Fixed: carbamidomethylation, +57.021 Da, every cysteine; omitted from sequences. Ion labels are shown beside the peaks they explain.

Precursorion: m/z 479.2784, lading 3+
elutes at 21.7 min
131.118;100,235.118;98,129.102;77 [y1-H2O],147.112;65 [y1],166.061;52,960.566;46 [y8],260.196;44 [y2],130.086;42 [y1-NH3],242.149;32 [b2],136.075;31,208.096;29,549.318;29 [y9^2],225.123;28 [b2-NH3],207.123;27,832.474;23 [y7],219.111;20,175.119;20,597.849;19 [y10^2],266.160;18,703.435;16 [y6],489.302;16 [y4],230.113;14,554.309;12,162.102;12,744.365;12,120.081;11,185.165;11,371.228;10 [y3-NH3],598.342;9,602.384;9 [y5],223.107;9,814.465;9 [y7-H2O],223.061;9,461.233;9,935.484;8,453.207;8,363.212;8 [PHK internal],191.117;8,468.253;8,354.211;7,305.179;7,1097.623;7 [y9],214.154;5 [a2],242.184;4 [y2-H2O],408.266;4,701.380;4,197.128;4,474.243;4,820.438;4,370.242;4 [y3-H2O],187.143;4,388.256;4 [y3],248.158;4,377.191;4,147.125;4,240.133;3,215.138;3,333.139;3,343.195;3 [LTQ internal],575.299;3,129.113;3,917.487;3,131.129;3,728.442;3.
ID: LQPHKETLTQIK, probability 99%
Calculated mass: 1434.8195 Da
Bonds covered: 10 of 11
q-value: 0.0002
Protein: Deoxynucleotidyltransferase terminal-interacting protein 2 (Dnttip2, Q8R2M2)
Location: 587-598
Stretches of unproven order: L1-Q2

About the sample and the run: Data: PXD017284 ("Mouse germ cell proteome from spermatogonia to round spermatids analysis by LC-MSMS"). The material is from Mus musculus. Conditions of this sample: material: male germ cells; fraction: fraction 4. Peptides were generated by digestion with trypsin. Run on Q Exactive HF, fragmented with HCD.